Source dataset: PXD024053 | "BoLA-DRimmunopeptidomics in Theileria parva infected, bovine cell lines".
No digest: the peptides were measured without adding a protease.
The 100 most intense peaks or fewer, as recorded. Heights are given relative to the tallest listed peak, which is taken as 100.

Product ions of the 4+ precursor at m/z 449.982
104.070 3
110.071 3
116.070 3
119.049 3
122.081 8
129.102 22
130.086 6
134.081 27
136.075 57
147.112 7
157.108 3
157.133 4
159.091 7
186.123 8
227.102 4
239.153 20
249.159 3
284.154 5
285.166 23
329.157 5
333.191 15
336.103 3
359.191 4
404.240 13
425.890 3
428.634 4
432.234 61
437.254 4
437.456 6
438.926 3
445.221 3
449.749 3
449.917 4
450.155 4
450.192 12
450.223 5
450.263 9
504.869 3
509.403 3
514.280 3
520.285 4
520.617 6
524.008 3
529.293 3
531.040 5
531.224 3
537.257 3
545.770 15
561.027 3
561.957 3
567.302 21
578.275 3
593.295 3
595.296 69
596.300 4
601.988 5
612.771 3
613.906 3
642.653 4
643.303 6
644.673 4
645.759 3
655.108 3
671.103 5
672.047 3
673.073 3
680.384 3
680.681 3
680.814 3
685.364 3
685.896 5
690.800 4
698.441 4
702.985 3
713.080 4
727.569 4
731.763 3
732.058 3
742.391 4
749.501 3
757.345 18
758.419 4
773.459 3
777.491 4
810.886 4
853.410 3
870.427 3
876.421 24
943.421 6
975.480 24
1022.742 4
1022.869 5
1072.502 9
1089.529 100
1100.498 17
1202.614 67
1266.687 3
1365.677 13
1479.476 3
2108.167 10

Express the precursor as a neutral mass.
1795.899 Da, obtained as 4 × (m/z − 1.00728).

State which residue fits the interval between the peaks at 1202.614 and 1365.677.
That is a gap of 163.063, so it matches tyrosine (Y) (residue mass 163.063).

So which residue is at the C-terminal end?
K (lysine).

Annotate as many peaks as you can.
y(1) (147.112), y(2) (333.191), y(6) (876.421), y(7) (975.480), y(8) (1089.529), y(9) (1202.614), y(10) (1365.677), b(2) (285.166), b(3) (432.234), b(4) (595.296), y(1)-H2O (129.102), y(1)-NH3 (130.086), y(8)-NH3 (1072.502), y(9)-NH3++ (593.295), b(2)-H2O++ (134.081), b(4)-NH3 (578.275), a(3) (404.240), a(4) (567.302), imm(Y) (136.075), imm(W) (159.091), b(4) isotope (596.300)

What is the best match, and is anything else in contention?
RQFYINVEREEWK - confident

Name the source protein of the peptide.
Eukaryotic initiation factor 4A-I (EIF4A1, Q3SZ54), residues 247 to 259.

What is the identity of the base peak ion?
You are looking at y(8) at m/z 1089.529, which corresponds to the last 8 residues (NVEREEWK), charge 1+.

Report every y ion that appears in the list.
y1, y2, y6, y7, y8, y9 and y10.